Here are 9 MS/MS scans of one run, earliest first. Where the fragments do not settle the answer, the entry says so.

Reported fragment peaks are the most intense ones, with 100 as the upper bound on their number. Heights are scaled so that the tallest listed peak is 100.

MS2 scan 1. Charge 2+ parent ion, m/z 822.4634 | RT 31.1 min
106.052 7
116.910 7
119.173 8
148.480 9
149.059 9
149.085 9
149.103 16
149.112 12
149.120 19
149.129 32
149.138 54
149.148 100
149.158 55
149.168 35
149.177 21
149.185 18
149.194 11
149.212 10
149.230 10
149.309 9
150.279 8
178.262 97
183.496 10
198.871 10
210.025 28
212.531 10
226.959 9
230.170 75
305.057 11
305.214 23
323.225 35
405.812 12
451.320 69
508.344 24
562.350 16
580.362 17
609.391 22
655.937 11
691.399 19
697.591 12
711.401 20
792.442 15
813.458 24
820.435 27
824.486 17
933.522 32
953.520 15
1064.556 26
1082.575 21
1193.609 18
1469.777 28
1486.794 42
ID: EK(+304.21)EELMEK(+304.21)
Confidence in the match: very high
Bond coverage: 6 of 7
Fragment matches: 305.214 whole tag; 451.320 y1; 562.350 b2; 580.362 y2; 691.399 b3; 711.401 y3; 792.442 a4; 813.458 precursor-H2O++; 820.435 b4; 824.486 y4; 933.522 b5; 953.520 y5; 1064.556 b6; 1082.575 y6; 1193.609 b7

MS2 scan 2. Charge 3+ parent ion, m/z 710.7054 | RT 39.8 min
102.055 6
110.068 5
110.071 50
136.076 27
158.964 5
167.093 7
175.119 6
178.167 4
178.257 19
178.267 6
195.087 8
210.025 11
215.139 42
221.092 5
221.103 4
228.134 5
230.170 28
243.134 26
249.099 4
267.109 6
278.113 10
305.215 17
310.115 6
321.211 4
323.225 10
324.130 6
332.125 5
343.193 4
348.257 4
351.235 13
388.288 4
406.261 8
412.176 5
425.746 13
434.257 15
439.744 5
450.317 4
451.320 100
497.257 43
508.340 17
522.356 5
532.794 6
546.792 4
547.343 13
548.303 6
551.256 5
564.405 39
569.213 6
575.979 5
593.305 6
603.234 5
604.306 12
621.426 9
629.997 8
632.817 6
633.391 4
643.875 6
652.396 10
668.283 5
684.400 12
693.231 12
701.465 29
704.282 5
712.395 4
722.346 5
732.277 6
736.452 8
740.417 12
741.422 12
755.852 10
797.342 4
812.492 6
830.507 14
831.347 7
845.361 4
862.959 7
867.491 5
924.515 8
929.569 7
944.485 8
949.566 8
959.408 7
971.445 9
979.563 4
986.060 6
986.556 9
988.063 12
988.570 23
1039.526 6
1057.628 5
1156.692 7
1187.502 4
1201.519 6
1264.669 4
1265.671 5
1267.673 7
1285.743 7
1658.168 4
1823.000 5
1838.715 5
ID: LEYGGMGHEVQVEHIK(+304.21)
Confidence in the match: very high
Bond coverage: 11 of 15
Fragment matches: 102.055 immonium E; 110.071 immonium H; 136.076 immonium Y; 215.139 a2; 243.134 b2; 278.113 internal YGG; 305.215 whole tag; 324.130 internal GHE; 351.235 y3++; 451.320 y1; 564.405 y2; 629.997 y14+++; 701.465 y3; 740.417 y10++; 812.492 y4-H2O; 830.507 y4; 845.361 b8; 862.959 y13++; 929.569 y5; 944.485 y14++; 1057.628 y6; 1156.692 y7; 1285.743 y8

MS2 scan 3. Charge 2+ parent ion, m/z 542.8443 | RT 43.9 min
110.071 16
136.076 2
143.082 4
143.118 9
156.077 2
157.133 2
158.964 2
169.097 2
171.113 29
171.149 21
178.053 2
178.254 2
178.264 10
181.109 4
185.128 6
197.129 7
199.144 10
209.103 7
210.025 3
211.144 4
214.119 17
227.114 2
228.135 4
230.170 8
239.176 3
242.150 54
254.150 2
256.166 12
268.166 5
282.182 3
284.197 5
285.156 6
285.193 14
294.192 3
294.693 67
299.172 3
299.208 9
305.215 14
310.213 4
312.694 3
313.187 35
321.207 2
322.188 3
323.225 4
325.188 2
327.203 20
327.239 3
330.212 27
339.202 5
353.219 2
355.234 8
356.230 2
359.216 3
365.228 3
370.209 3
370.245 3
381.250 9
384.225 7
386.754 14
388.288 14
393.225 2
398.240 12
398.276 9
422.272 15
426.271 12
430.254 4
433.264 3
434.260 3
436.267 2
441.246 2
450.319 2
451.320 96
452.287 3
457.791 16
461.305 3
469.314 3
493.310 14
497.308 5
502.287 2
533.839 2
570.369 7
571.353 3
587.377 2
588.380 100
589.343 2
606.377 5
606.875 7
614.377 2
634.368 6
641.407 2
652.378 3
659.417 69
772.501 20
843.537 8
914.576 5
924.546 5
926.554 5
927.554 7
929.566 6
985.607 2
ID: QIAAIHK(+304.21)
Confidence in the match: moderate
Fragment matches: 110.071 immonium H; 242.150 b2; 256.166 internal IAA; 285.193 a3; 305.215 whole tag; 313.187 b3; 322.188 internal AIH; 356.230 a4; 384.225 b4; 386.754 y4++; 393.225 internal AAIH; 422.272 y5++; 451.320 y1; 469.314 a5; 497.308 b5; 533.839 precursor-H2O++; 570.369 y2-H2O; 571.353 y2-NH3; 588.380 y2; 606.377 a6; 634.368 b6; 772.501 y4; 843.537 y5

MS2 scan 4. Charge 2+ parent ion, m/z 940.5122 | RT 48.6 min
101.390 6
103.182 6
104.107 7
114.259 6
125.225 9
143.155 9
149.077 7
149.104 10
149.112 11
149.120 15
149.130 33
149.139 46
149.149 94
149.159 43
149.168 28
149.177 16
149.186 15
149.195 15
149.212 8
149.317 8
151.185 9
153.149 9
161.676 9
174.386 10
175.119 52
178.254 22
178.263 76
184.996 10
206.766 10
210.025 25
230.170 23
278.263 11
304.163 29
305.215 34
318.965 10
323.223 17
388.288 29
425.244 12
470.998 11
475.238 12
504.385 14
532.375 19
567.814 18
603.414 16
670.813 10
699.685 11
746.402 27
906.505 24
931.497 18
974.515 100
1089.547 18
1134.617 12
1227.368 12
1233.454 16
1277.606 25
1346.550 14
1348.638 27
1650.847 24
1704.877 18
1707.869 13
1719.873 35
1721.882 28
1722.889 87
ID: K(+304.21)VAGMDVELTVEER
Confidence in the match: low
Other contenders: (+304.21)-KVAGMDVELTVEER (low)
Positional isomers that this scan does not fully resolve.
Fragment matches (best match): 175.119 y1; 304.163 y2; 305.215 whole tag; 504.385 a2; 532.375 b2; 567.814 b8++; 603.414 b3; 746.402 y6; 906.505 b6; 931.497 precursor-H2O++; 974.515 y8; 1089.547 y9; 1134.617 b8; 1277.606 y11; 1348.638 y12

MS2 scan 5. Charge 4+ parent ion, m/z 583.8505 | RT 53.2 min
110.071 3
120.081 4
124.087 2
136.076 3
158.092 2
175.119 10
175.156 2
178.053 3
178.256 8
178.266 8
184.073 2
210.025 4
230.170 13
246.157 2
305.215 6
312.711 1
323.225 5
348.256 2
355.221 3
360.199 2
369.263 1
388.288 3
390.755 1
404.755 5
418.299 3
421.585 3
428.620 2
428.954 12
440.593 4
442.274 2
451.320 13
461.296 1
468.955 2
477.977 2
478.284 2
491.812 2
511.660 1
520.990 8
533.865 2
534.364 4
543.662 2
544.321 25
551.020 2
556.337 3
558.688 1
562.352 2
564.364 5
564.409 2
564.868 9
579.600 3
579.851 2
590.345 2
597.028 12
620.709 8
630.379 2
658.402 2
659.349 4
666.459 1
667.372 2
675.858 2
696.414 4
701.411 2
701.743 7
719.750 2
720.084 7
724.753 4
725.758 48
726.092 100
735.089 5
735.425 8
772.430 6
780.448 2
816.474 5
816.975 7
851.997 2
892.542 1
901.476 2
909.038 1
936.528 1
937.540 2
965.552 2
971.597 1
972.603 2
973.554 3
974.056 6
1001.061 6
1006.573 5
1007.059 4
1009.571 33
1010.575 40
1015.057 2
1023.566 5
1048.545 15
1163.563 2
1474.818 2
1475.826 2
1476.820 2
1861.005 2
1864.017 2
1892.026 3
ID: (+304.21)-K(+304.21)K(+304.21)DFELN(+0.98)ALNAR
Confidence in the match: very high
Bond coverage: 11 of 11
Fragment matches: 120.081 immonium F; 158.092 y1-NH3; 175.119 y1; 246.157 y2; 305.215 whole tag; 360.199 y3; 369.263 b1++; 428.954 b3+++; 477.977 b4+++; 520.990 b5+++; 544.321 y5; 558.688 b6+++; 579.600 precursor-NH3++++; 579.851 precursor-NH3++++ 13C; 597.028 b7+++; 620.709 b8+++; 658.402 b9+++; 659.349 y6; 696.414 b10+++; 772.430 y7; 901.476 y8; 1048.545 y9; 1163.563 y10

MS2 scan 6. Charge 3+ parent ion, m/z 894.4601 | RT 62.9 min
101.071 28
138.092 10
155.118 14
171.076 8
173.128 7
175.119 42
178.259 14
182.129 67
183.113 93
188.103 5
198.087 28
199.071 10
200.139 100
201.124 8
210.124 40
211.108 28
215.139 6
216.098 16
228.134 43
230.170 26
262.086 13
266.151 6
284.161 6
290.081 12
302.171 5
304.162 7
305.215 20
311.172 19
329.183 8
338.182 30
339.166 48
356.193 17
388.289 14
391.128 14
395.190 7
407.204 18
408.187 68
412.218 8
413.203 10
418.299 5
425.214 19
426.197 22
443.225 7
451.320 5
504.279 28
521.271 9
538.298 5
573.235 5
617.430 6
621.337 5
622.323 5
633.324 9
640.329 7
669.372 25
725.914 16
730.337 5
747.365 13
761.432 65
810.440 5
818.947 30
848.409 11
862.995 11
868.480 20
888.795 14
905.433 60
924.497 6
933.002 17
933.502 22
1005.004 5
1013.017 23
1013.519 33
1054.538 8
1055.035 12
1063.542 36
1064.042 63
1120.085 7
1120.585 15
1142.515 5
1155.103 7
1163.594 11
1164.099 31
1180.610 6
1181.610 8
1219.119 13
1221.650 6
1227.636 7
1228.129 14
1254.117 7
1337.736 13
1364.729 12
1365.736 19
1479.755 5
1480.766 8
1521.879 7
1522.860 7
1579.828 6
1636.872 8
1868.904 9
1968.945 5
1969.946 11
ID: QVQSLTC(+57.02)EVDALK(+304.21)GTNESLER
Confidence in the match: very high
Bond coverage: 18 of 20
Fragment matches: 101.071 a1; 173.128 internal SL-CO; 175.119 y1; 183.113 internal SL-H2O; 188.103 internal QS-CO; 198.087 internal QS-H2O; 200.139 a2; 201.124 internal SL; 210.124 b2-H2O; 211.108 b2-NH3; 215.139 internal LT; 216.098 internal QS; 228.134 b2; 262.086 internal TC(+57.02); 284.161 internal SLT-H2O; 290.081 internal C(+57.02)E; 302.171 internal SLT; 304.162 y2; 305.215 whole tag; 311.172 internal QSL-H2O; 329.183 internal QSL; 338.182 b3-H2O; 339.166 b3-NH3; 356.193 b3; 391.128 internal TC(+57.02)E; 425.214 b4-H2O; 426.197 b4-NH3; 443.225 b4; 504.279 y4; 538.298 b5-H2O; 617.430 internal ALK(+304.21); 633.324 y5; 640.329 b6-NH3; 669.372 y9++; 725.914 y10++; 730.337 y6-NH3; 747.365 y6; 761.432 y11++; 810.440 y12-NH3++; 818.947 y12++; 848.409 y7; 868.480 y13++; 888.795 precursor-NH3+++; 905.433 y8; 924.497 y14-NH3++; 933.002 y14++; 933.502 y14++ 13C; 1013.017 y15++; 1013.519 y15++ 13C; 1054.538 y16-H2O++; 1055.035 y16-NH3++; 1063.542 y16++; 1064.042 y16++ 13C; 1120.085 y17++; 1120.585 y17++ 13C; 1142.515 b10-H2O; 1163.594 y18++; 1164.099 y18++ 13C; 1180.610 b19-H2O++; 1219.119 y19-NH3++; 1227.636 y19++; 1228.129 y19++ 13C; 1337.736 y9; 1636.872 y12

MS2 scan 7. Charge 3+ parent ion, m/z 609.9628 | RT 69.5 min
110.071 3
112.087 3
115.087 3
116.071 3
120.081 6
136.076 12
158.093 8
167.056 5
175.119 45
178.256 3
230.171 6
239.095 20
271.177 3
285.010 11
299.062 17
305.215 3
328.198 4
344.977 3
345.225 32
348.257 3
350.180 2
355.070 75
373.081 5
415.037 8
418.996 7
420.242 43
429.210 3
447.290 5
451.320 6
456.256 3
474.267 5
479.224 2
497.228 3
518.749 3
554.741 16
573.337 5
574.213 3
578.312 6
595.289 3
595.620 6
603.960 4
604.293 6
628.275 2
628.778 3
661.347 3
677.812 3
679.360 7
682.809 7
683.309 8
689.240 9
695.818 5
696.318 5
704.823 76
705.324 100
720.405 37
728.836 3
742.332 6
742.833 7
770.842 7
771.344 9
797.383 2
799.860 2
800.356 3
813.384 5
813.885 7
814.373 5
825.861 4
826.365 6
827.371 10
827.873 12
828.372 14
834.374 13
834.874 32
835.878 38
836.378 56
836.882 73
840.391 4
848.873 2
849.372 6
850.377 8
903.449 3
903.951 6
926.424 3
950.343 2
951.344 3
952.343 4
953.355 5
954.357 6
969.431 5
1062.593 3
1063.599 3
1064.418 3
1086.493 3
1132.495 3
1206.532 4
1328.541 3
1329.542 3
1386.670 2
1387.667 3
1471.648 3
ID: (+304.21)-DTGTYEDFVEGLR plus a sodium ion in place of a proton (+21.982 Da), site not determined
Confidence in the match: high
Fragment matches: 112.087 immonium R-NH3; 120.081 immonium F; 136.076 immonium Y; 158.093 y1-NH3; 175.119 y1; 271.177 y2-NH3; 305.215 whole tag; 328.198 y3-NH3; 345.225 y3; 420.242 b1; 429.210 y7++; 456.256 y4-H2O; 474.267 y4; 573.337 y5; 578.312 b3; 603.960 precursor-H2O+++; 604.293 precursor-NH3+++; 661.347 b4-H2O; 679.360 b4; 695.818 y12-H2O++; 696.318 y12-H2O++ 13C; 704.823 y12++; 705.324 y12++ 13C; 720.405 y6; 840.391 y7-NH3; 969.431 y8-NH3; 1132.495 y9-NH3

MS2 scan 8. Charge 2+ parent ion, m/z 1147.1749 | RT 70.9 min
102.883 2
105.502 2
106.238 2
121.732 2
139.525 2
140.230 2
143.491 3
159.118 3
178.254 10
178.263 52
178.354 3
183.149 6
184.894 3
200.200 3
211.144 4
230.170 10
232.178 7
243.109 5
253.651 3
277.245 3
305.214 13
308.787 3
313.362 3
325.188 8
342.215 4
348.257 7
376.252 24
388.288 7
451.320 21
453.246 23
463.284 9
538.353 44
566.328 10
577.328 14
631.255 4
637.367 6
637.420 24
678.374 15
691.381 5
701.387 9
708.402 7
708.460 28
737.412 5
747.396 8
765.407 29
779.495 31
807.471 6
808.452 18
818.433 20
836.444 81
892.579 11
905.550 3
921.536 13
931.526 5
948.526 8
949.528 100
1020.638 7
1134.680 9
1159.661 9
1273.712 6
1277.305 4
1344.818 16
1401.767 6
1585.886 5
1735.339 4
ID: (+304.21)-ASNTSALPINQIAAVSK(+304.21)
Confidence in the match: very high
Bond coverage: 15 of 16
Fragment matches: 183.149 internal LP-CO; 211.144 internal LP; 243.109 internal NQ; 305.214 whole tag; 325.188 internal PIN; 348.257 a1; 376.252 b1; 451.320 y1; 453.246 internal PINQ; 463.284 b2; 538.353 y2; 566.328 internal PINQI; 577.328 b3; 637.367 internal PINQIA; 637.420 y3; 678.374 b4; 708.460 y4; 737.412 a5; 747.396 b5-H2O; 765.407 b5; 779.495 y5; 808.452 a6; 818.433 b6-H2O; 836.444 b6; 892.579 y6; 921.536 a7; 931.526 b7-H2O; 949.528 b7; 1020.638 y7; 1134.680 y8; 1159.661 b9; 1273.712 b10; 1344.818 y10; 1401.767 b11; 1585.886 b13

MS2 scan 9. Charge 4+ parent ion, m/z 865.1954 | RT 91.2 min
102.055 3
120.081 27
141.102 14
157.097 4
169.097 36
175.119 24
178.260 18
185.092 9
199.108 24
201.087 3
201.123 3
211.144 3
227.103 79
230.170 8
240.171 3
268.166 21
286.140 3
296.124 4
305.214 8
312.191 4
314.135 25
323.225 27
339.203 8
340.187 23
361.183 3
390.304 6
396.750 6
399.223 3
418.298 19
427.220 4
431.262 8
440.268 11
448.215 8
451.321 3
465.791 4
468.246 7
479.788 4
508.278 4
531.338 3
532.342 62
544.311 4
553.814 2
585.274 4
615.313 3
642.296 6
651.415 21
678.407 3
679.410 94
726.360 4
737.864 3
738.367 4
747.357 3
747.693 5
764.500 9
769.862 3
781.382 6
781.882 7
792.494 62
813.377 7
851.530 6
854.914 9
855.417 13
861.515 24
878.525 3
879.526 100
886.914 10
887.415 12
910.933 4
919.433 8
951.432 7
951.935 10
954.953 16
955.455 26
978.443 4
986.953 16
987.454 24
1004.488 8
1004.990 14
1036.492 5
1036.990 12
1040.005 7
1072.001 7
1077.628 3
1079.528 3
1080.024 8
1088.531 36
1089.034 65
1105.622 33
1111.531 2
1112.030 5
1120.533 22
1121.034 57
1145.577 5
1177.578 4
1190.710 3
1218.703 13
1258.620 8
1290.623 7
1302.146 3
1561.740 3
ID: no reliable match

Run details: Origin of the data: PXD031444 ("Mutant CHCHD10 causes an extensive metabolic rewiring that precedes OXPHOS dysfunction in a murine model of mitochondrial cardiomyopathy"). The sample was obtained from Mus musculus. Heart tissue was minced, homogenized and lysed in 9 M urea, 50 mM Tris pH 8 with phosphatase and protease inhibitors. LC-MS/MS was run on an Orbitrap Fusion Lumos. Recorded for this sample: material: heart. Enzyme: trypsin. Instrument used: Orbitrap Fusion Lumos. Fragmentation used: HCD.